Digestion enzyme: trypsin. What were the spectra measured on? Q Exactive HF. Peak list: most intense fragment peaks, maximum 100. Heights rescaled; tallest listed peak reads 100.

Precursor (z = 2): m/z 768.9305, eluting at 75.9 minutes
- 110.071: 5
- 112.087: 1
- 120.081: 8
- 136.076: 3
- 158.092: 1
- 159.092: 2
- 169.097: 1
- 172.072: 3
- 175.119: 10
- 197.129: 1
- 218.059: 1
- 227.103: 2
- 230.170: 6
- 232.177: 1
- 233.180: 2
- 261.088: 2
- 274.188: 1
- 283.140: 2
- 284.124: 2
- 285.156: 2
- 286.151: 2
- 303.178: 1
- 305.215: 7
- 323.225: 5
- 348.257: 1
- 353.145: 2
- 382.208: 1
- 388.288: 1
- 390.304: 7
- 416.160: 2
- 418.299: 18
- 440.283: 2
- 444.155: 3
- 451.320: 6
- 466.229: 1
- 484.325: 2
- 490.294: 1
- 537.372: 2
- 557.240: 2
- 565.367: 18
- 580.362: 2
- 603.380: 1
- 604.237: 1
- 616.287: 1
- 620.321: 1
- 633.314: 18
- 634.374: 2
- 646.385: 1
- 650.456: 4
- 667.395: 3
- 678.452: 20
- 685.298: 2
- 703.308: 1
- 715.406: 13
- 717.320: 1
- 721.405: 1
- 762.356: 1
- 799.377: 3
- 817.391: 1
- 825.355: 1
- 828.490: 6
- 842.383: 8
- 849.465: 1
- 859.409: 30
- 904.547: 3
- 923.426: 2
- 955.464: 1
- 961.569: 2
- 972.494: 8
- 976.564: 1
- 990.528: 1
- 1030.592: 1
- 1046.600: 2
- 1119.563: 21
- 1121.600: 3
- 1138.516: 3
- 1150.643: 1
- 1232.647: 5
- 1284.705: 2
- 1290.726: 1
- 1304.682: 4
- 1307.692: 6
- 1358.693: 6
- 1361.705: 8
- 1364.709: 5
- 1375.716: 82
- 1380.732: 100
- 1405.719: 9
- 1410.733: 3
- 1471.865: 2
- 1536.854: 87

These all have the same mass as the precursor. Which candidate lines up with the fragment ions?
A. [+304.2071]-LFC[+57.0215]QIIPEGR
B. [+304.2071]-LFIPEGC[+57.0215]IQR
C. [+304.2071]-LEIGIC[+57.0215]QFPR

B, [+304.2071]-LFIPEGC[+57.0215]IQR. Matched b and y ions: 5 for A, 13 for B and 4 for C.

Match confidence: near certain, 99%
Peak labels:
| m/z | ion |
|---|---|
| 1536.854 | precursor |
| 859.409 | y7 |
| 1119.563 | y9 |
| 678.452 | b3 |
| 565.367 | b2 |
| 418.299 | b1 |
| 633.314 | y5 |
| 175.119 | y1 |
| 842.383 | y7-NH3 |
| 972.494 | y8 |
| 120.081 | imm(F) |
| 305.215 | intact tag |
| 390.304 | a1 |
| 650.456 | a3 |
| 444.155 | internal PEGC[+57.0215] |
| 1121.600 | b7 |
| 904.547 | b5 |
| 557.240 | internal PEGC[+57.0215]I |
| 685.298 | internal PEGC[+57.0215]IQ |
| 286.151 | y2-NH3 |
| 537.372 | a2 |
| 284.124 | internal PEG |
| 961.569 | b6 |
| 303.178 | y2 |
| 158.092 | y1-NH3 |
| 616.287 | y5-NH3 |
| 112.087 | imm(R-NH3) |
| 762.356 | y6 |
| 955.464 | y8-NH3 |